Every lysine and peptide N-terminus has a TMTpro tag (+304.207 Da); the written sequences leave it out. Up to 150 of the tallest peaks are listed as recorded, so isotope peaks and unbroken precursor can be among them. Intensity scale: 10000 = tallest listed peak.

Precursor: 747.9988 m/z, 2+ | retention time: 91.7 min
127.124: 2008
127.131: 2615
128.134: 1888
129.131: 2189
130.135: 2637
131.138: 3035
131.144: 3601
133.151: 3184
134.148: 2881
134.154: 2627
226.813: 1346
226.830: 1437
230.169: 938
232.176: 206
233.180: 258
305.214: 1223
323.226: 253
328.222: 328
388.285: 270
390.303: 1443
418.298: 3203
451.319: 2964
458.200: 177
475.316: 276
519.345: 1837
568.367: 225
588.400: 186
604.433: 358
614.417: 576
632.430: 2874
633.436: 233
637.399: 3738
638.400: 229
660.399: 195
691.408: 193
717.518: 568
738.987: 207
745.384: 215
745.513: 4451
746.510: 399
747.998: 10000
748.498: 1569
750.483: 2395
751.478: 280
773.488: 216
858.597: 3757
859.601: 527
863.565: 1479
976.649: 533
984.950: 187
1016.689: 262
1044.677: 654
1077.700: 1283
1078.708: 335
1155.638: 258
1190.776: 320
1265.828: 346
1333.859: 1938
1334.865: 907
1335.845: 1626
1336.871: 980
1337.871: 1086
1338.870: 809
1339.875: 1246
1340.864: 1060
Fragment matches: 451.319: y1 +K | 637.399: y2 +W | 750.483: y3 +L | 863.565: y4 +L | 976.649: y5 +L | 1077.700: y6 +T | 418.298: b1 +I | 519.345: b2 +T | 632.430: b3 +L | 745.513: b4 +L | 858.597: b5 +L | 1044.677: b6 +W | 614.417: b3-H2O | 390.303: a1 | 604.433: a3 | 717.518: a4 | 738.987: p-H2O^2+ | 747.998: p^2+ | 328.222: internal-TLL | 305.214: cleaved tag | 127.124: reporter | 127.131: reporter | 128.134: reporter | 129.131: reporter | 130.135: reporter | 131.138: reporter | 131.144: reporter | 133.151: reporter | 134.148: reporter | 134.154: reporter | 633.436: b3 M+1 | 638.400: y2 M+1 | 746.510: b4 M+1 | 748.498: p^2+ M+1 | 859.601: b5 M+1 | 1078.708: y6 M+1
Proposed peptides: {"ITLLLWK": 0.99}
Modified residues: only the fixed ones; Formula: C61[13C]14H125N11[15N]4O15; Theoretical neutral mass: 1493.9831 Da; Precursor error: -0.0 ppm; Intensity explained: 81%; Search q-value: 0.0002; Species: Bdellovibrio bacteriovorus; Precursor neutral mass: 1493.983 Da

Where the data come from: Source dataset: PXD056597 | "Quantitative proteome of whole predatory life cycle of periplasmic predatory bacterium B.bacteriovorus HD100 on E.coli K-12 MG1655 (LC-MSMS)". Sample source (organism): Bdellovibrio bacteriovorus HD100. Recorded for this sample: strain: HD100 and K-12 MG1655; material: cell pellet; genotype: wild type; medium: Ca/HEPES buffer. Protease for the digest: trypsin. The instrument in this experiment was Orbitrap Fusion Lumos.